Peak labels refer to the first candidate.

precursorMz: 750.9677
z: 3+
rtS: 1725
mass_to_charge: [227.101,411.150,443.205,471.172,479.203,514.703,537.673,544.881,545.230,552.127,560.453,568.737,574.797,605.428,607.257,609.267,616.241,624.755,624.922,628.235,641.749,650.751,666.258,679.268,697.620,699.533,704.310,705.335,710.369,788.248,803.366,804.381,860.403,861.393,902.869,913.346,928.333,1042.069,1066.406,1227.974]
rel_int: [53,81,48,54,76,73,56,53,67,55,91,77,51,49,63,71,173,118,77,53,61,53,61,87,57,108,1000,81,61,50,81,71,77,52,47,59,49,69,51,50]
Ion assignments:
607.26: y5
704.31: y6 +P
860.40: y8 +GV
616.24: b10 2+
471.17: PEED internal
Peptide call: ITVHTEC[Carbamidomethyl]DC[Carbamidomethyl]DC[Carbamidomethyl]GVPEEDSK - strong, 90%
Mods: carbamidomethylation on C7, carbamidomethylation on C9 and carbamidomethylation on C11
Error: -2.8 ppm
Backbone bonds with an ion: 4 of 18
Precursor neutral mass: 2249.881 Da

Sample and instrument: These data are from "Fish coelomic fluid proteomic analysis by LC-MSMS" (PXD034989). The digest was prepared with trypsin. Spectra were acquired on timsTOF Pro.